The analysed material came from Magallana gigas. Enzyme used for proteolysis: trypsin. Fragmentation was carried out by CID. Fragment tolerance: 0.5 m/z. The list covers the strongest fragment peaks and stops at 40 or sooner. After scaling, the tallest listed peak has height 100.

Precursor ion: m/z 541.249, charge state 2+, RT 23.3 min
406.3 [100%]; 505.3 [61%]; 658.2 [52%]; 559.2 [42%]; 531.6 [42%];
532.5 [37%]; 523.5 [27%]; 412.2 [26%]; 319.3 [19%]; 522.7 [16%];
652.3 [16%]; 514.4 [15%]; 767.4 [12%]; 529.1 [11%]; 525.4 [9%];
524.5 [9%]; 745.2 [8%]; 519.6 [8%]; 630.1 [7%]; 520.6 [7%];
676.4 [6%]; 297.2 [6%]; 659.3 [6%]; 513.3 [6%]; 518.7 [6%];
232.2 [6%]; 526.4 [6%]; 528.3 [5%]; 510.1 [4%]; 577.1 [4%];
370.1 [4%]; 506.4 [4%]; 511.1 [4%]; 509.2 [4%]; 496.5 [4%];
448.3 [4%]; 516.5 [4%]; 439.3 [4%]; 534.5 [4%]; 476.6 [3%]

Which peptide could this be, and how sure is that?
EGQDFVSSGR (0.99)

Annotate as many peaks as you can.
y2 232.2, y3 319.3, y4 406.3, y5 505.3, y6 652.3, y7 767.4, y8(2+) 448.3, b6 676.4, b3-18 297.2, b4-18 412.2, y5+i 506.4

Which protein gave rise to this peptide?
CARD domain-containing protein (A0A8W8LDB1), residues 58 to 67; the same sequence is also encoded elsewhere (other genes: 3).

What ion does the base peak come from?
m/z 406.3 corresponds to y4, i.e. the last 4 residues (SSGR), charge 1+.

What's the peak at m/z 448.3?
Peak m/z 448.3 -> y8(2+): the last 8 residues (QDFVSSGR), charge 2+.

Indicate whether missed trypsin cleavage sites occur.
No missed cleavages.